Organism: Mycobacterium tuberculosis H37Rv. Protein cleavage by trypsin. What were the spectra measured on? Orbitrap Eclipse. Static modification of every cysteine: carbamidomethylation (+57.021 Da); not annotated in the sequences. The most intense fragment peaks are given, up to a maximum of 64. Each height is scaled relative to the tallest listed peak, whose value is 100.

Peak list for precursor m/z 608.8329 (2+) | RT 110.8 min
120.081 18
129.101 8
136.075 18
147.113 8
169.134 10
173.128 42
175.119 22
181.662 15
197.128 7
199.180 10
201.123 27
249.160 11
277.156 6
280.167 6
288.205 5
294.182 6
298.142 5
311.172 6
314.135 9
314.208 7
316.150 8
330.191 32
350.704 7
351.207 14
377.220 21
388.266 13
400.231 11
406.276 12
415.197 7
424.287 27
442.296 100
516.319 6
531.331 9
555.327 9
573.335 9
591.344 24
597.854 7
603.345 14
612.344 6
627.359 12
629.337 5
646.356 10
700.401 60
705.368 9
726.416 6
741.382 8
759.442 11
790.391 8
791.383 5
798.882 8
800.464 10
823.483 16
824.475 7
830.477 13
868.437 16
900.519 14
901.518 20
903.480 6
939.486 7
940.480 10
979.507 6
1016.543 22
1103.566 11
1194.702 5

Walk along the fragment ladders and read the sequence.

Converting the precursor at m/z 608.8329 (2+) to neutral mass gives 1215.651 Da.

y-ion ladder, read starting at the C-terminus, from H2O plus a proton (19.018):
y1 147.113: +128.095 = K
y? 531.331: +384.218 = a gap (residues unknown)
y? 646.356: +115.025 = D
y? 759.442: +113.086 = L/I
y? 830.477: +71.035 = A
y? 901.518: +71.041 = A
y? 1016.543: +115.025 = D
y? 1103.566: +87.023 = S
MH+ exceeds the last y ion by 113.09, corresponding to L/I

b series | from N-terminus | start H+ (1.007):
b2 201.123: +200.116 = a gap, perhaps L/I + S, or T + V
b3 316.150: +115.027 = D

These singly charged ions give only part of the sequence: LSDAALD[384.218]K. L = Leu or Ile.

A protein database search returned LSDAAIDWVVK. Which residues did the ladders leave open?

WVV accounts for the 384.218 gap (calc. 384.216).
The peptide's calculated mass is 1215.650 Da.

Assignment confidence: very strong
Assignments: 129.101 is y1-H2O, 147.113 is y1, 173.128 is a2, 201.123 is b2, 298.142 is b3-H2O, 316.150 is b3, 415.197 is int(IDW), 531.331 is y4, 629.337 is y5-NH3, 646.356 is y5, 759.442 is y6, 830.477 is y7, 901.518 is y8, 1016.543 is y9, 1103.566 is y10
Probably co-isolated: TVLESVPPVTVPSEIVR, charge 3, m/z 608.02; its peaks: 175.119 is y1, 314.208 is b3, 516.319 is y4, 603.345 is y5, 700.401 is y6, 900.519 is y8